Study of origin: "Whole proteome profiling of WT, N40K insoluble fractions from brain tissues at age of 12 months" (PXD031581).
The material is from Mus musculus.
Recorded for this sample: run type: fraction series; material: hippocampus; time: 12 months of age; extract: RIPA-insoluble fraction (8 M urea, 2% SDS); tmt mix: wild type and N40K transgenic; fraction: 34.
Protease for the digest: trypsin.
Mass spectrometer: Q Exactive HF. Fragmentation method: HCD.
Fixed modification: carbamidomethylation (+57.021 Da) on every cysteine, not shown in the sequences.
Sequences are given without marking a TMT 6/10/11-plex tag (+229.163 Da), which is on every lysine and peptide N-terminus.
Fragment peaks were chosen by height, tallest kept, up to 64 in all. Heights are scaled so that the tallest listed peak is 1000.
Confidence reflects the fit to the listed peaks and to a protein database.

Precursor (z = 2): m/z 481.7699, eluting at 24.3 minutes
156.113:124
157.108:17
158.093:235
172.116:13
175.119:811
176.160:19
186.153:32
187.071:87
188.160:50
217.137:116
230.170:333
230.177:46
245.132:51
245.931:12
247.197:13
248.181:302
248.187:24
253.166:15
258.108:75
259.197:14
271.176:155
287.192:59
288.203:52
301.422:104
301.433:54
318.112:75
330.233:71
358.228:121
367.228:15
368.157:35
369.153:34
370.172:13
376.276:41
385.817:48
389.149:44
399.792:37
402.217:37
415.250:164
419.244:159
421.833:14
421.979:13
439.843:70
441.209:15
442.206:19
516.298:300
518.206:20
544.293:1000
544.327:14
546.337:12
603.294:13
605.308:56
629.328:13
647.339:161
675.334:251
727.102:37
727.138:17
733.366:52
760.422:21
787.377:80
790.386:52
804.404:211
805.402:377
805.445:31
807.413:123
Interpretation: GAGEMLR, 99%
Elemental formula: C37[13C]4H72N11[15N]O12S; Theoretical neutral mass: 961.5218 Da; Mass error: +3.6 ppm; Intensity explained: 67%; Bonds covered: 6 of 6; Neutral mass: 961.525 Da
Fragment annotation: y1-H2O = 157.108; y1-NH3 = 158.093; y1 = 175.119; GE internal = 187.071; ML-CO internal = 217.137; intact tag = 230.170; ML internal = 245.132; AGE internal = 258.108; a1 = 259.197; y2-NH3 = 271.176; b1 = 287.192; y2 = 288.203; GEM internal = 318.112; a2 = 330.233; b2 = 358.228; AGEM internal = 389.149; y3-NH3 = 402.217; b3 = 415.250; y3 = 419.244; a4 = 516.298; b4 = 544.293; y5 = 605.308; a5 = 647.339; b5 = 675.334